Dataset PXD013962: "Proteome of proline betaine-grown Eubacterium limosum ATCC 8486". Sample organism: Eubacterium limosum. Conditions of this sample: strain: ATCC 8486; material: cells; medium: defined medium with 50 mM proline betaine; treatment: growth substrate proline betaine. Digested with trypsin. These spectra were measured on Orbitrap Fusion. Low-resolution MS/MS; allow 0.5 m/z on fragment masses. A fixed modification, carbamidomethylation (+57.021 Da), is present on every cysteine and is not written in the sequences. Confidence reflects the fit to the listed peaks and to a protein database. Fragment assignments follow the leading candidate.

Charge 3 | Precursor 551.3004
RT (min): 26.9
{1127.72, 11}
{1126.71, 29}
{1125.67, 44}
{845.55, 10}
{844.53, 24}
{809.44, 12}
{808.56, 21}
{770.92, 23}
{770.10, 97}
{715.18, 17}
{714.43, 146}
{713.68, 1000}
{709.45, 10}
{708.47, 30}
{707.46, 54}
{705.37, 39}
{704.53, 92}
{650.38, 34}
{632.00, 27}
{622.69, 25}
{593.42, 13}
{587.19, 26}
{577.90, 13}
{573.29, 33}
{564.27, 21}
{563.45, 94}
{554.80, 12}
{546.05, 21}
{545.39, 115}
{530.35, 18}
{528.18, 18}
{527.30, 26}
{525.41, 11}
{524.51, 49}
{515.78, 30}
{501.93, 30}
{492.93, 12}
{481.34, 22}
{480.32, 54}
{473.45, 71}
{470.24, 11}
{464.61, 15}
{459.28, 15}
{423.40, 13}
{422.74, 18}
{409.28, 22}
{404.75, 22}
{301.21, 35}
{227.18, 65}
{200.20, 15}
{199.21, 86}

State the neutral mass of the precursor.
Neutral mass: 1650.879 Da; formula: (m/z − 1.00728) × 3.

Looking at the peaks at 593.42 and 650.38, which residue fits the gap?
Spacing 56.96 -> glycine (G), residue mass 57.02.

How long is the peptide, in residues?
Peptide length = 15 residues.

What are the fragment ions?
409.28 (y_3), 480.32 (y_4), 593.42 (y_5), 650.38 (y_6), 707.46 (y_7), 808.56 (y_8), 404.75 (y_8^2), 1125.67 (y_11), 563.45 (y_11^2), 632.00 (y_12^2), 713.68 (y_13^2), 770.10 (y_14^2), 227.18 (b_2), 527.30 (b_4), 844.53 (b_7), 473.45 (b_8^2), 501.93 (b_9^2), 199.21 (a_2), 545.39 (precursor-H2O^3), 481.34 (y_4+i), 708.47 (y_7+i), 809.44 (y_8+i), 845.55 (b_7+i), 1126.71 (y_11+i)

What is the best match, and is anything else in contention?
LLYHPGYTGGIAYVK (near certain, 99%)

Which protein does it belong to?
Peptidase M16 (B2M23_10215, A0AAC9W358), residues 552 to 566 (shared; other genes: 2).